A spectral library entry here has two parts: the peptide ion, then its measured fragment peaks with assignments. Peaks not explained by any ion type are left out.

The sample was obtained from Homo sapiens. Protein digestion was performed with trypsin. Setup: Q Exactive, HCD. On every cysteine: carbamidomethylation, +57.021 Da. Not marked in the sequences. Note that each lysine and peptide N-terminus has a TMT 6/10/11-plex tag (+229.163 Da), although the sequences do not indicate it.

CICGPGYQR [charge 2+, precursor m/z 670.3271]
112.09 [9] [immonium R-NH3]
133.04 [7] [immonium C(cam)]
136.08 [48] [immonium Y]
158.09 [6] [y(1)-NH3]
175.12 [59] [y(1)]
230.17 [100] [cleaved tag]
286.15 [17] [y(2)-NH3]
362.21 [25] [a(1)]
390.20 [63] [b(1)]
475.29 [7] [a(2)]
503.29 [20] [b(2)]
603.29 [7] [y(5)-NH3]
620.32 [7] [y(5)]
660.31 [5] [y(6)-NH3]
661.32 [9] [precursor-H2O 2+]
663.32 [30] [b(3)]
677.34 [22] [y(6)]
720.34 [39] [b(4)]
837.37 [28] [y(7)]
874.41 [45] [b(6)]
950.45 [19] [y(8)]
1037.47 [23] [b(7)]
Assignment confidence: near certain

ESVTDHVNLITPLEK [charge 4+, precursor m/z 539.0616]
102.06 [5] [immonium E]
110.07 [51] [immonium H]
183.15 [21] [internal-PL-CO]
200.14 [3] [internal-NL-CO]
211.14 [7] [internal-PL]
214.12 [3] [internal-VN]
215.14 [3] [internal-IT]
228.13 [3] [internal-NL]
230.17 [30] [cleaved tag]
358.23 [11] [y(4) 2+]
376.28 [55] [y(1)]
440.72 [4] [b(6)-H2O 2+]
446.25 [5] [b(2)]
449.73 [60] [b(6) 2+]
487.31 [8] [y(2)-H2O]
499.26 [29] [b(7) 2+]
505.32 [74] [y(2)]
545.31 [5] [b(3)]
547.28 [9] [b(8)-H2O 2+]
556.28 [100] [b(8) 2+]
604.32 [3] [b(9)-NH3 2+]
612.83 [30] [b(9) 2+]
618.40 [35] [y(3)]
646.36 [5] [b(4)]
669.36 [8] [b(10) 2+]
710.89 [7] [b(11)-H2O 2+]
715.46 [23] [y(4)]
761.39 [56] [b(5)]
816.50 [2] [y(5)]
898.45 [9] [b(6)]
997.51 [2] [b(7)]
Assignment confidence: near certain